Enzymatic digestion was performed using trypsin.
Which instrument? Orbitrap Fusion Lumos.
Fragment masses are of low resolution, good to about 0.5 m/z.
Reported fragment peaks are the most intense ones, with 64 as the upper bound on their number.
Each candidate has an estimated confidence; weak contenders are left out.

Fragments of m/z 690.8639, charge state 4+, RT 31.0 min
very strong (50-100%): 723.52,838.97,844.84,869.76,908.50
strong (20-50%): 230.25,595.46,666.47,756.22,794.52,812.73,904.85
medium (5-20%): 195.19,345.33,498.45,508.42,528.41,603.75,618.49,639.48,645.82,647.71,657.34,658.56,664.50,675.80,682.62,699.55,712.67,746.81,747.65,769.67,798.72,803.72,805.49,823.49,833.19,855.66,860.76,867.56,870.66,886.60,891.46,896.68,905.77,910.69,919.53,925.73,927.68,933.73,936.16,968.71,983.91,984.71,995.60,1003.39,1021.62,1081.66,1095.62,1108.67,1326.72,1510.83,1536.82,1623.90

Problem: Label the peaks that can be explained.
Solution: y3 (345.33), y4 (508.42), y5 (595.46), y6 (666.47), y7 (723.52), y8 (794.52), y9 (908.50), y10 (1021.62), y11 (1108.67), y13 (1326.72), y15 (1536.82), y16^2 (833.19), y25^3 (844.84), b2 (230.25), b9 (886.60), b18^3 (618.49), y9-NH3 (891.46)

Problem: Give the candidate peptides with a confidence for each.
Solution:
1) TQPSGSAKEPIKPLSMSLNAGASYVAR (99%)

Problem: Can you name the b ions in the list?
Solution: b2, b9 and b18.

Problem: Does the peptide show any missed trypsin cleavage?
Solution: Yes, 1; the enzyme did not cut after K8.

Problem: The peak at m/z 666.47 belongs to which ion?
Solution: Ion: y6. m/z: 666.47. Corresponds to the last 6 residues (ASYVAR), charge 1+.